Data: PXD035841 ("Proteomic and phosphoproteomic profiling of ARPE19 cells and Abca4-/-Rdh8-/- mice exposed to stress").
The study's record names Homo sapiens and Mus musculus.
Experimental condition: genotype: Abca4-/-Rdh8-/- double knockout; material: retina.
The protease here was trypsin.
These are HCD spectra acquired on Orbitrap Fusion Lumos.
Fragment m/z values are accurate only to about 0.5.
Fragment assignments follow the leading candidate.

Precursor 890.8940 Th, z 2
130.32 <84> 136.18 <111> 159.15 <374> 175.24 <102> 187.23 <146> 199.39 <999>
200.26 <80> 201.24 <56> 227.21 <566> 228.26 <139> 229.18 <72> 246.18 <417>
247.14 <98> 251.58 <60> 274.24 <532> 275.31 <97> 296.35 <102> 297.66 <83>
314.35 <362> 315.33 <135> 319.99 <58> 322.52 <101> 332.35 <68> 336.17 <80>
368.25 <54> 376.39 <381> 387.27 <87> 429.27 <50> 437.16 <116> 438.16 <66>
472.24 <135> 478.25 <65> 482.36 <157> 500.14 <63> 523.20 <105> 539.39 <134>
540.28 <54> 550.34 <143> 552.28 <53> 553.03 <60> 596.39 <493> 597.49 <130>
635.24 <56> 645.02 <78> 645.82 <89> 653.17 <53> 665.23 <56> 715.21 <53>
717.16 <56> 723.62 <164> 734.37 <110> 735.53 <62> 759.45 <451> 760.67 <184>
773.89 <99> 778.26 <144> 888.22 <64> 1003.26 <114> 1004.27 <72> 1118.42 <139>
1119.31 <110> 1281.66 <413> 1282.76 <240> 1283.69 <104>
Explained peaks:
immonium Y: 136.18
immonium W: 159.15
y1: 175.24
a2: 199.39
b2: 227.21
b3-H2O: 296.35
b3: 314.35
y3: 376.39
b4-H2O: 482.36
b4: 500.14
y4: 539.39
y4 iso1: 540.28
y5: 596.39
y5 iso1: 597.49
y11 2+: 734.37
y6: 759.45
b6 or y12 2+: 778.26
y9: 1118.42
y9 iso1: 1119.31
y10: 1281.66
y10 iso1: 1282.76
Peptide call: LISWYDN(+0.98)EYGYSNR, good, 90%
Modifications: deamidation on N7
Elemental formula: C81H109N19O27
Calculated monoisotopic mass: 1779.7740 Da
Bonds covered: 9 of 13
Measured neutral mass: 1779.773 Da